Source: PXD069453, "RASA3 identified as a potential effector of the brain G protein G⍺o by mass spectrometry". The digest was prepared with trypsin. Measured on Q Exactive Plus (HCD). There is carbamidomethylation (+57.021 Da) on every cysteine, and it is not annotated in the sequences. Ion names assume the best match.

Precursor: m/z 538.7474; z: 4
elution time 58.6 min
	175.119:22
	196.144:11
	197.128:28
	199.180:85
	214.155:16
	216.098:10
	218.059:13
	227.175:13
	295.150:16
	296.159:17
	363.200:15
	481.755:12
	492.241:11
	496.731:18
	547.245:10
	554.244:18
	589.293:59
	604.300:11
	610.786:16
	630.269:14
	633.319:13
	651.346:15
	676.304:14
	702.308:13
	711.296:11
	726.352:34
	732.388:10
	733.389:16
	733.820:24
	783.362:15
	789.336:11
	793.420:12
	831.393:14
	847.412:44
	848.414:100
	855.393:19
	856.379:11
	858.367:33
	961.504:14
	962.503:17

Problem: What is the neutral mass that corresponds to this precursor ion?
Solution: That works out to 2150.960 Da: (m/z − 1.00728) × 4.

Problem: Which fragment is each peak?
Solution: {"589.293": "y5", "726.352": "y6", "733.820": "y12^2", "175.119": "y1", "855.393": "y7", "496.731": "y8^2", "554.244": "y9^2", "296.159": "b3-NH3", "610.786": "y10^2", "214.155": "a2", "295.150": "y5^2", "363.200": "y3", "783.362": "b8-H2O", "676.304": "y11^2", "492.241": "y4", "789.336": "y13-NH3^2"}

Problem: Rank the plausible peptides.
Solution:
  QLAASSQDMIDHEHPESTR, probability 99%

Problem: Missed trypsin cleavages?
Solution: Zero missed sites.

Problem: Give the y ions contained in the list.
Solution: y1, y3, y4, y5, y6, y7, y8, y9, y10, y11 and y12.

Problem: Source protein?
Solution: Spectrin beta chain (Sptbn2, Q68FG2), residues 1646 to 1664.